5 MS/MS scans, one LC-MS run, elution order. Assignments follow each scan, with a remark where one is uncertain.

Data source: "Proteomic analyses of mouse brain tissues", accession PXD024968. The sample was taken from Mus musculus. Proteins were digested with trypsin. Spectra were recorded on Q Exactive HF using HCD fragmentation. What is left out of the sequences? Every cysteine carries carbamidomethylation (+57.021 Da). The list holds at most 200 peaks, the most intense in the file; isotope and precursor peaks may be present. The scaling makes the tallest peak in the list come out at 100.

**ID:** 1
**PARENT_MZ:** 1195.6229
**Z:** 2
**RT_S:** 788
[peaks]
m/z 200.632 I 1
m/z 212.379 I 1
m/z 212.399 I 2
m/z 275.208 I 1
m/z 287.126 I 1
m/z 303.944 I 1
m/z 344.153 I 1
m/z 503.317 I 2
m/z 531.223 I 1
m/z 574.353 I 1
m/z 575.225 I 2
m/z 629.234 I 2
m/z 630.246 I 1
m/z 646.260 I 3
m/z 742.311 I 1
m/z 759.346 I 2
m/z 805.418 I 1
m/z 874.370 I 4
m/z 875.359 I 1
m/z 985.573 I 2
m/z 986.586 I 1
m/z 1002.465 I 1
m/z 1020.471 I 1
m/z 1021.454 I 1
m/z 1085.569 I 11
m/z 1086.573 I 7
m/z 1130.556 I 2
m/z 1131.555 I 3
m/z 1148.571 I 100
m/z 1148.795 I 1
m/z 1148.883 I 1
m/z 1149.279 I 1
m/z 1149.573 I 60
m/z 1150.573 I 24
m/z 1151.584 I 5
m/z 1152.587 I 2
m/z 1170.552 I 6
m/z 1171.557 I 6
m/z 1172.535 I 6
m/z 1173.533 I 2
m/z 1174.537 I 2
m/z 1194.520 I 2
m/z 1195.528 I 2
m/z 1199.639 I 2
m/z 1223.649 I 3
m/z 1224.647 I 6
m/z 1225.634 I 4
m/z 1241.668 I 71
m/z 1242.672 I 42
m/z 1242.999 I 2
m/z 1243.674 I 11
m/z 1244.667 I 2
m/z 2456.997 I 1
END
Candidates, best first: no reliable match

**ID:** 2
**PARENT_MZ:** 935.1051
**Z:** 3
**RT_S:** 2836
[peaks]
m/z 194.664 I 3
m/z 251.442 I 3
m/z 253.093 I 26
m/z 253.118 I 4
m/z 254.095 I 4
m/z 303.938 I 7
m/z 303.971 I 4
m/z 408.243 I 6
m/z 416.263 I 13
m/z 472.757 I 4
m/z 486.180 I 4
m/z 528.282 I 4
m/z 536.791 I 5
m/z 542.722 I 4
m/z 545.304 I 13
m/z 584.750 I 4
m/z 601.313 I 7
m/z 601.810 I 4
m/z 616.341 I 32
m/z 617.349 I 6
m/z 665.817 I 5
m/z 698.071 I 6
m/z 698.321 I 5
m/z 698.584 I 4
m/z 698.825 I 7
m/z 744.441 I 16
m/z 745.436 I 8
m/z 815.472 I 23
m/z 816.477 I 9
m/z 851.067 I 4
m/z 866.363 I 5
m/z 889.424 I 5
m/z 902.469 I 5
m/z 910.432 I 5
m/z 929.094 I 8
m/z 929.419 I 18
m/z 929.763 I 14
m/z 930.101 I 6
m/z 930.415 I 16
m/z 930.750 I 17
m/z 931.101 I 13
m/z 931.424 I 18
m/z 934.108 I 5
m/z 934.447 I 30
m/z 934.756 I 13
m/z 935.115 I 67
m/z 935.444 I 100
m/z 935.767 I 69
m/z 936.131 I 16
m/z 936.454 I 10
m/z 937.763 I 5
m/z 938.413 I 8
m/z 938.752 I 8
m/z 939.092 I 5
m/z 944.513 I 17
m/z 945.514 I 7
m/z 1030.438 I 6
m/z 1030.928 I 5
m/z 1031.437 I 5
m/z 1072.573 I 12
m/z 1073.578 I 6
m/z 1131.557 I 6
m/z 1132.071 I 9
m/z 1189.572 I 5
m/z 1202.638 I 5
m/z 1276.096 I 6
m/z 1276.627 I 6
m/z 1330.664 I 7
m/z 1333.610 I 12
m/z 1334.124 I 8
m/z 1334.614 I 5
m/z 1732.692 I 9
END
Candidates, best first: not identified

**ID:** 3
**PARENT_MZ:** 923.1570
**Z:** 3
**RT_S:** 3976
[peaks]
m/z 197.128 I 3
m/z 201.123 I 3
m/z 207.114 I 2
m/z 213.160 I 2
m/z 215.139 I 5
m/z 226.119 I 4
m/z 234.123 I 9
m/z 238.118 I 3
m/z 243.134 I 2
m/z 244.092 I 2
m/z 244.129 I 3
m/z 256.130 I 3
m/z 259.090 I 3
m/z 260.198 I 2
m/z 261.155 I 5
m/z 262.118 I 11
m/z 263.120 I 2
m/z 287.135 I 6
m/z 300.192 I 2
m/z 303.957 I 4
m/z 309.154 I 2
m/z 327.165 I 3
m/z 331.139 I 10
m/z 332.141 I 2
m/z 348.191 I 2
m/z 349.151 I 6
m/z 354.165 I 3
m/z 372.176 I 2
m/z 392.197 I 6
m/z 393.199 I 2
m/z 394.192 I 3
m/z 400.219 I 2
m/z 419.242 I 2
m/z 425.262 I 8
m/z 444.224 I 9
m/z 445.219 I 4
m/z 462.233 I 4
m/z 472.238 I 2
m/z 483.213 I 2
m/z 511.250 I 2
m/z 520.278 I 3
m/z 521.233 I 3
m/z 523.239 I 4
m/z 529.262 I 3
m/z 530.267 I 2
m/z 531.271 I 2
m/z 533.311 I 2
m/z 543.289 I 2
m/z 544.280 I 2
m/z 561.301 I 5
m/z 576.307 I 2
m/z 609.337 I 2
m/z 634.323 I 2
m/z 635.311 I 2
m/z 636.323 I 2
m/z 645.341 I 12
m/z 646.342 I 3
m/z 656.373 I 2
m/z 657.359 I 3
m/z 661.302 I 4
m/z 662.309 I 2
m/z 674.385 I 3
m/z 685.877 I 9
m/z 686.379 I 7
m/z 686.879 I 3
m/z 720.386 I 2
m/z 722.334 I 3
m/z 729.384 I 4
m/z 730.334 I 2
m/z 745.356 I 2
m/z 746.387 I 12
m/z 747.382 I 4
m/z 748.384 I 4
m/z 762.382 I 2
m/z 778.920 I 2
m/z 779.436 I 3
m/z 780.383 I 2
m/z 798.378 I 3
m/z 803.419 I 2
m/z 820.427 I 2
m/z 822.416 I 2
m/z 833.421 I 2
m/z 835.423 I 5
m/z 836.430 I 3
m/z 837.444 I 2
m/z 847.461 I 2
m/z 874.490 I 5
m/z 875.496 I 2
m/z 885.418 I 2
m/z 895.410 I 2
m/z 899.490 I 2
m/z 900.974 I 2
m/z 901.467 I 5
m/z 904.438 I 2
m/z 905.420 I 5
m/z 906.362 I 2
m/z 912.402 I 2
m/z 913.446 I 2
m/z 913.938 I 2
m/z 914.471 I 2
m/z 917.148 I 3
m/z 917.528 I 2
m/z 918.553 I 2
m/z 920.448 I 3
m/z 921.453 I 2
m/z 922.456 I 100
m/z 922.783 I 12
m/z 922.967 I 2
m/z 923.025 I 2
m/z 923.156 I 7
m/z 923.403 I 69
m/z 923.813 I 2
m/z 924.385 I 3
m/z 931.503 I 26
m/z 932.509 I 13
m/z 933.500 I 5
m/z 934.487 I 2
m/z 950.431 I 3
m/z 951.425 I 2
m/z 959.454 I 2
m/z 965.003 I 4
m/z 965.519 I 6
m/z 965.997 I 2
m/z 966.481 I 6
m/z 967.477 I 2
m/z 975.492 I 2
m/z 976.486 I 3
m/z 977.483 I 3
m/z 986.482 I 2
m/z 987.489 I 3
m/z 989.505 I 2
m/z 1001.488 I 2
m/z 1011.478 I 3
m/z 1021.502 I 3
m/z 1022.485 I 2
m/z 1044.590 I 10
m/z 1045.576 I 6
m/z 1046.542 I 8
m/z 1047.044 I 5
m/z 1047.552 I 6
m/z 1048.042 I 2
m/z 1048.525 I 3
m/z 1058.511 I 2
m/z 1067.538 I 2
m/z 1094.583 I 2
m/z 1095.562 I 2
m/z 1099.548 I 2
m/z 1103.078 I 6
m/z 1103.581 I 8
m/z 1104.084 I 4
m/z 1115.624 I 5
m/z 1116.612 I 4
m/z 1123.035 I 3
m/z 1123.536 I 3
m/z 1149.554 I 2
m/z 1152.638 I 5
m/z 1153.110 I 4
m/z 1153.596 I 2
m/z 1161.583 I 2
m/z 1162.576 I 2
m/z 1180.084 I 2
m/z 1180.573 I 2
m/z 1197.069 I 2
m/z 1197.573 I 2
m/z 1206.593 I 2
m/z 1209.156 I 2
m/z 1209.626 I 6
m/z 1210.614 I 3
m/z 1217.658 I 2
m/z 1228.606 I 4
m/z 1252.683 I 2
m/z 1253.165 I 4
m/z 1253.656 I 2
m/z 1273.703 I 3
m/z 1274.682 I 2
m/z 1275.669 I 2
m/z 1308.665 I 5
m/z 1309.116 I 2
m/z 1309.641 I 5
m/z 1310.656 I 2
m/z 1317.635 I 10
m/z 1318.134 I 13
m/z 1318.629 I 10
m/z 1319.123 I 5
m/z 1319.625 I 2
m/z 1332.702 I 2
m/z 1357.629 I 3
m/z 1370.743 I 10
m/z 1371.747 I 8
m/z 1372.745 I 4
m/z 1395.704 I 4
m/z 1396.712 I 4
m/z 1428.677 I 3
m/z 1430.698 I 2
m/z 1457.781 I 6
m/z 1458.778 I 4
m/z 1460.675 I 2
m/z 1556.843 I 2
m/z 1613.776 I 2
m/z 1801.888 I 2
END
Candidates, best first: {"NFSLVLYKEDVSPGTAIGKTPEMLR isolated at M+2": 0.99}
PTMs: none; Monoisotopic mass: 2764.4470 Da; Organism: Mus musculus
Peak labels:
  201.123 int(SL)
  213.160 int(LV)
  234.123 a2
  238.118 int(PGT-H2O)
  256.130 int(PGT)
  262.118 b2
  263.120 b2 isotope
  300.192 int(SLV)
  327.165 int(PGTA)
  331.139 b3-H2O
  332.141 b3-H2O isotope
  348.191 int(FSL)
  349.151 b3
  419.242 y3
  444.224 b4-H2O
  462.233 b4
  472.238 int(KEDV)
  533.311 a5
  543.289 b5-H2O
  544.280 b5-NH3
  561.301 b5
  645.341 y5
  646.342 y5 isotope
  656.373 b6-H2O
  657.359 b6-NH3
  674.385 b6
  685.877 y13++
  686.379 y13++ isotope
  686.879 y13++ 2nd isotope
  720.386 y14-H2O++
  729.384 y14++
  746.387 y6
  778.920 y15++
  820.427 b7-NH3
  837.444 b7
  874.490 y7
  875.496 y7 isotope
  900.974 y17++
  914.471 y8-NH3
  931.503 y8
  932.509 y8 isotope
  965.003 y18++
  1044.590 y9
  1046.542 y19++
  1047.044 y19++ isotope
  1047.552 y19++ 2nd isotope
  1094.583 b9
  1103.078 y20++
  1103.581 y20++ isotope
  1104.084 y20++ 2nd isotope
  1115.624 y10
  1152.638 y21++
  1209.156 y22++
  1209.626 b10
  1252.683 y23++
  1273.703 y12
  1308.665 b11
  1370.743 y13
  1371.747 y13 isotope
  1372.745 y13 2nd isotope
  1395.704 b12
  1396.712 b12 isotope
  1457.781 y14
  1458.778 y14 isotope
  1556.843 y15

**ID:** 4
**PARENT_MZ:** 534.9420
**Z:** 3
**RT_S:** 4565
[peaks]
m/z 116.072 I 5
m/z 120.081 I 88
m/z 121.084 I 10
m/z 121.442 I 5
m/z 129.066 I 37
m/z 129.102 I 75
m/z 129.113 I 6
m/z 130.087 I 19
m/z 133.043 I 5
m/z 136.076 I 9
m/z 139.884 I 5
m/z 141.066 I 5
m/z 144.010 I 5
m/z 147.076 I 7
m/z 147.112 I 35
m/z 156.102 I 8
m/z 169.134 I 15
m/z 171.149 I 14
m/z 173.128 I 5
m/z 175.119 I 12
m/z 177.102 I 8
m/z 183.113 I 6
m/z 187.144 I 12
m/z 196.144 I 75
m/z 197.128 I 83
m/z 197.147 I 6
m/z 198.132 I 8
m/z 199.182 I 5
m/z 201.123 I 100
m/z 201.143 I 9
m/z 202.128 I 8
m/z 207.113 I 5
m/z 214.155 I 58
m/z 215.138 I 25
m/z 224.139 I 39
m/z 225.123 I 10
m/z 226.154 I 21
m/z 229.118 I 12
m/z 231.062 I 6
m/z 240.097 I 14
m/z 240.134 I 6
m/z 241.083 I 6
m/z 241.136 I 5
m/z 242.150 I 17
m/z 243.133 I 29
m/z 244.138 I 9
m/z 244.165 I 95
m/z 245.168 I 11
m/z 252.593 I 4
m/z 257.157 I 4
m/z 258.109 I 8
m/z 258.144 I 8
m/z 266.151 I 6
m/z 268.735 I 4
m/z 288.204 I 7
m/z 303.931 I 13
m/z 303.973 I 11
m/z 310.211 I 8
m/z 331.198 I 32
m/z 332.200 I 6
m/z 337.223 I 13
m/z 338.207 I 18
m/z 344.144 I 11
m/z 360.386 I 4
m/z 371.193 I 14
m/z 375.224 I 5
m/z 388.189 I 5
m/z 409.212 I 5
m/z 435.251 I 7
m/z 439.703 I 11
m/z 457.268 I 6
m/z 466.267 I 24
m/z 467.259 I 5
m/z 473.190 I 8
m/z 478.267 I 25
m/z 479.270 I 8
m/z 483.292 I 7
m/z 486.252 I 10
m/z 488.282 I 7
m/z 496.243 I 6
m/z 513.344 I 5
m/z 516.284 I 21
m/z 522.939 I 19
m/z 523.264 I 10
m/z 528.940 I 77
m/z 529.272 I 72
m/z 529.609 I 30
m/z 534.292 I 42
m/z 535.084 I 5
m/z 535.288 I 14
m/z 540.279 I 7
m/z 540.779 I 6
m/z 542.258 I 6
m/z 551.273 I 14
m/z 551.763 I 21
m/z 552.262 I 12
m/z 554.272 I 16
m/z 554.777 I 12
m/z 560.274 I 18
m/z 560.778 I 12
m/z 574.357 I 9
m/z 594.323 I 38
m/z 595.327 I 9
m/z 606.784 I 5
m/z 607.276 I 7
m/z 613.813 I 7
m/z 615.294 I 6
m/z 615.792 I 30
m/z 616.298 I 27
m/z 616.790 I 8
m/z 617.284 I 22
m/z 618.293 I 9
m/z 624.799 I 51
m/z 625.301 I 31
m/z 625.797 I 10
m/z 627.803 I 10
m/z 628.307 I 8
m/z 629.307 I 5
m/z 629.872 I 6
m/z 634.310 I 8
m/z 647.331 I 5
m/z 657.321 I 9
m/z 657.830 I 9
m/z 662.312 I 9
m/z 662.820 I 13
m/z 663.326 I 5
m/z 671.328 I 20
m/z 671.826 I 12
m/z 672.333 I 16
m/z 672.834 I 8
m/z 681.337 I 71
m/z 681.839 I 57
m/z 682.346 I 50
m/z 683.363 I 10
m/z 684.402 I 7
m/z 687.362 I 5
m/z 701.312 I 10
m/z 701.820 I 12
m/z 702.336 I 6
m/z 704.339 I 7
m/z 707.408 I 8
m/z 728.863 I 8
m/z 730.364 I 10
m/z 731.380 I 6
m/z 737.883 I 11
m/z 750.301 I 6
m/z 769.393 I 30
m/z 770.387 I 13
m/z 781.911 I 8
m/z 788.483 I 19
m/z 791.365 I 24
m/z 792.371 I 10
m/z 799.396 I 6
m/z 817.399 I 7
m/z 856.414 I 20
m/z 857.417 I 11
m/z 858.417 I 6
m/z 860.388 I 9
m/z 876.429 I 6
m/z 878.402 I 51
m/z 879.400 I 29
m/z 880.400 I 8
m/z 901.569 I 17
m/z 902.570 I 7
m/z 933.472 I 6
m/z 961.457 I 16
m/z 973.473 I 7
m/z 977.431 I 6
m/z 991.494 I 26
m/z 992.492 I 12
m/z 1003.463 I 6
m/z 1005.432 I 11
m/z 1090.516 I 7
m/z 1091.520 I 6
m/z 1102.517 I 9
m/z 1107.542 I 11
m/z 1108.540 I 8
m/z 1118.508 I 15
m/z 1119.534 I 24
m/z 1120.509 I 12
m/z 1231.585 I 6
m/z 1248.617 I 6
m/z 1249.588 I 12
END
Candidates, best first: not identified

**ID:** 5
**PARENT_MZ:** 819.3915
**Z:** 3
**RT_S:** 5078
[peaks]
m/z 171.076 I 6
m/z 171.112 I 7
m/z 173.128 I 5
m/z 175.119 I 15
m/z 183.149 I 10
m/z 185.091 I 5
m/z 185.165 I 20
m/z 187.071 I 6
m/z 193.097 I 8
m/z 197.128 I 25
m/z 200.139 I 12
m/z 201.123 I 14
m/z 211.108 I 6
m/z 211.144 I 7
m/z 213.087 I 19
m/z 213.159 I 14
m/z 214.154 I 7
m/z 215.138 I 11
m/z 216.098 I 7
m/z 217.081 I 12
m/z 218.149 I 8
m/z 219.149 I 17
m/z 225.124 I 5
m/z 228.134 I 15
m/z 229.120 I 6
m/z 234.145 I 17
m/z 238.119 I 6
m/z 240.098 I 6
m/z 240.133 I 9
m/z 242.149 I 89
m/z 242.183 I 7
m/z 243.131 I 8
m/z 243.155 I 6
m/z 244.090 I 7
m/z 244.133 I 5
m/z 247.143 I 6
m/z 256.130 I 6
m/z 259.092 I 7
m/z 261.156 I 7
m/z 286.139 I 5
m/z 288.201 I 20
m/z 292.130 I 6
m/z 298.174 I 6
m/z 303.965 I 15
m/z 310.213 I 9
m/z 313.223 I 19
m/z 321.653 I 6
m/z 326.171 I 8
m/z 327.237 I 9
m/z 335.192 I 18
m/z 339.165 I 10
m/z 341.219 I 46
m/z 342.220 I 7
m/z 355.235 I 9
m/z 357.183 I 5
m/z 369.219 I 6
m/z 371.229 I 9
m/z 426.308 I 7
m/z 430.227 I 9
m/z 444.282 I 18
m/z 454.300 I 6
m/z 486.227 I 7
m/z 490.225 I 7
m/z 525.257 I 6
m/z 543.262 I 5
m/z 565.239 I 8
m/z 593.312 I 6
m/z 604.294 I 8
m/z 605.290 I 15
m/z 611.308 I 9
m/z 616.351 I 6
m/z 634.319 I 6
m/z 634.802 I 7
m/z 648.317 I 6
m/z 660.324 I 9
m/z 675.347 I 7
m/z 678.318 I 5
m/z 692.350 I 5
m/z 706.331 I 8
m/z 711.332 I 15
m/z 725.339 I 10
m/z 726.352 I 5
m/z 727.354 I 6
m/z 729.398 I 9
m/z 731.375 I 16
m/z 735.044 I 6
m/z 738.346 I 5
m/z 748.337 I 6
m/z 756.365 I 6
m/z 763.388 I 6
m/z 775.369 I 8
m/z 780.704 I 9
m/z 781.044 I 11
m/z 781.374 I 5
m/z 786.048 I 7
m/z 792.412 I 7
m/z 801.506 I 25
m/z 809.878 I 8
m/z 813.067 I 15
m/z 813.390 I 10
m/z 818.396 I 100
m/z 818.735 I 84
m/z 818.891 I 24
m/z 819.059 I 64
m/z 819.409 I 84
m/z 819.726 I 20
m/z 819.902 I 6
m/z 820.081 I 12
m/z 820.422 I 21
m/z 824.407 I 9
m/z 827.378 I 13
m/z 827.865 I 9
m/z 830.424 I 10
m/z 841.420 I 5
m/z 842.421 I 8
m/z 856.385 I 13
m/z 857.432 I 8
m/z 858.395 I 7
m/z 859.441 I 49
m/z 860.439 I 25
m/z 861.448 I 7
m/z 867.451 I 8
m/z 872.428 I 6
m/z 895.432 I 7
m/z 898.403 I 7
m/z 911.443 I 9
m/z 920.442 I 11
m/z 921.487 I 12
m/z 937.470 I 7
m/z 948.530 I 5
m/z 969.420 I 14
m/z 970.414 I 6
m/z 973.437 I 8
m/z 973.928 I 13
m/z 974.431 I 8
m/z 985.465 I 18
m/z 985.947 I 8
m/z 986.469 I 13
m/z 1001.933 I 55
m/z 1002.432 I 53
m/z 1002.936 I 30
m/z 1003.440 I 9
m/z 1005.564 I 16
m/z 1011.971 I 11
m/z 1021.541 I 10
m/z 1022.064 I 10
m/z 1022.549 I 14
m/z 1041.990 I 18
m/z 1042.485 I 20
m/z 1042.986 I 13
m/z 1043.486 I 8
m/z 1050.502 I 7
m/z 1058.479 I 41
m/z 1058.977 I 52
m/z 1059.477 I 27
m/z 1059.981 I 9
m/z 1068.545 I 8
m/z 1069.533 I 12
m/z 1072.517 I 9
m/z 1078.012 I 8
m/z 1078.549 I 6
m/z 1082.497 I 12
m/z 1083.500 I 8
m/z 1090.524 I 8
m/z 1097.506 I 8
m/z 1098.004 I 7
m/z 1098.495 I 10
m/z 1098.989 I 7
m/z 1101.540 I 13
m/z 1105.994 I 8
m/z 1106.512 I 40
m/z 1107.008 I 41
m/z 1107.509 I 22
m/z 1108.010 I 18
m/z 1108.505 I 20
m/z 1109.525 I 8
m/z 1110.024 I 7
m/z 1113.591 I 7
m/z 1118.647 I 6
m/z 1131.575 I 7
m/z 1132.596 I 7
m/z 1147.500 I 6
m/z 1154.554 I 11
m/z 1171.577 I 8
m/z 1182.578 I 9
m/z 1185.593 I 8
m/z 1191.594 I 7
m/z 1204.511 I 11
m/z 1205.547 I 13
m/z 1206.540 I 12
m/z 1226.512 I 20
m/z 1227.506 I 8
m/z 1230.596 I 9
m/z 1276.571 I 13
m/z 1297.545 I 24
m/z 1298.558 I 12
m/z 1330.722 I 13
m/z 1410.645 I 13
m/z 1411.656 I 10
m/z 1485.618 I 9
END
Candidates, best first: not identified